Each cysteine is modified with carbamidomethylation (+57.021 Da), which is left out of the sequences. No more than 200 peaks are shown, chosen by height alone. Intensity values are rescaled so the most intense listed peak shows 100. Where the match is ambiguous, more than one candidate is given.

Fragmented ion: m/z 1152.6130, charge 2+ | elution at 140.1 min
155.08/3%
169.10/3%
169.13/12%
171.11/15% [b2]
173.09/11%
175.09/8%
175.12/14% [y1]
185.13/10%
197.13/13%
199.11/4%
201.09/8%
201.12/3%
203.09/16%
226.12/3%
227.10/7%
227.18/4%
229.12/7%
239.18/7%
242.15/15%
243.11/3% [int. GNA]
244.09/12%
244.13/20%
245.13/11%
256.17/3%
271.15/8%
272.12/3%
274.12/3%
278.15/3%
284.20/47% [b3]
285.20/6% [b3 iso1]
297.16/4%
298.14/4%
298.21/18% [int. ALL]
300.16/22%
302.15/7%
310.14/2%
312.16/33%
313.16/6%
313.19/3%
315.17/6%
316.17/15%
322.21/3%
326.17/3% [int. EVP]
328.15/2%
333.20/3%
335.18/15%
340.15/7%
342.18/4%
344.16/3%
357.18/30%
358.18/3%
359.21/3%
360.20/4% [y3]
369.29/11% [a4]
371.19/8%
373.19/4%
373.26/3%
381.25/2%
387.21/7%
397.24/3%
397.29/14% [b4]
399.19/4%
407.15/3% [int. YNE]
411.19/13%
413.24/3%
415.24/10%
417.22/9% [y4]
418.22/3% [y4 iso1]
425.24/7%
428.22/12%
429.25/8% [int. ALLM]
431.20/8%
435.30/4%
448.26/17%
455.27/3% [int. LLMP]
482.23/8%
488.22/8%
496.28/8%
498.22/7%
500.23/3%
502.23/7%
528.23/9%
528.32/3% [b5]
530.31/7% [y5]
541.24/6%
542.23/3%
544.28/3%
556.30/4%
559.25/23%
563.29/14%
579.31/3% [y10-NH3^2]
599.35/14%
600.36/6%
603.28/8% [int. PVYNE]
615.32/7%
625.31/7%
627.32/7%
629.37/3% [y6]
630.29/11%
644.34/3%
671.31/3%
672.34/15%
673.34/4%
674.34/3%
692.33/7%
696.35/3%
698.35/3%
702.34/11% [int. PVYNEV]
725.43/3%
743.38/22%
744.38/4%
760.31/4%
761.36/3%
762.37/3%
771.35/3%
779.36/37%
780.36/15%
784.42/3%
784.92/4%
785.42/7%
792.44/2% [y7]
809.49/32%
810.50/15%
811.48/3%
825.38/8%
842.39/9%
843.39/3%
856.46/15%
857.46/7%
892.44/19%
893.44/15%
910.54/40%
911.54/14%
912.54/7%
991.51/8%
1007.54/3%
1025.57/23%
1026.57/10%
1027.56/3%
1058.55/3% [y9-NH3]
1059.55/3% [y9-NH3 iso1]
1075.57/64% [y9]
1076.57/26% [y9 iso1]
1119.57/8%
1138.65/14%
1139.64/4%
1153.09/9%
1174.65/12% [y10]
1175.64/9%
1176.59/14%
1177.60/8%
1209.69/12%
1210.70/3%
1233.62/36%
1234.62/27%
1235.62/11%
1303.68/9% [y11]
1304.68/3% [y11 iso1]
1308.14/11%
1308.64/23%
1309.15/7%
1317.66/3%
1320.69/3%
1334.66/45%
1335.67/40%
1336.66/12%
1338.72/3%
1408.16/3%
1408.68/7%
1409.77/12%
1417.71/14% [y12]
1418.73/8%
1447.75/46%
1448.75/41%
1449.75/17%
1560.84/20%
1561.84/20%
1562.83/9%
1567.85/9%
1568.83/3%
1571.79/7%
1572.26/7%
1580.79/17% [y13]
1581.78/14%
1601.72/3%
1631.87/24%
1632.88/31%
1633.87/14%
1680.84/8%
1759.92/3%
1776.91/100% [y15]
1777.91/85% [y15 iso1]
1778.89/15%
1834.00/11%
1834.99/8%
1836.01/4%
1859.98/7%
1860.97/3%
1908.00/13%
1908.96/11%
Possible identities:
1) VALLMPVYNEVPWYVLGNAR 99%
PTMs: none
Mass error: -1.0 ppm
Cleavages seen: 15 of 19
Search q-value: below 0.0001
Source protein: Glucans biosynthesis glucosyltransferase H (SPO2890, Q5LPF8)
Location: 123-142
Protein's organism: Ruegeria pomeroyi
Probably co-isolated: AMLQDIAILTGGQVISEDLGMK (2+, m/z 1152.10): b2 (203.09), y2 (278.15), b3 (316.17), y3 (335.18), y4 (448.26), b5 (559.25), y5 (563.29), b6 (672.34), y6 (692.33), b7 (743.38), y7 (779.36), b8 (856.46), y8 (892.44), y9 (991.51), y10 (1119.57), y11 (1176.59), y12 (1233.62), y13 (1334.66), y14 (1447.75), y15 (1560.84), y16 (1631.87), y18 (1859.98)

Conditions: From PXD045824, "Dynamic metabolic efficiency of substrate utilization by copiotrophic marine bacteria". Species listed for the study: Alteromonas macleodii and Ruegeria pomeroyi DSS-3. The sample: strain: DSS-3; material: cells; medium: glucose + acetate. Protease for the digest: trypsin. The instrument in this experiment was Orbitrap Fusion.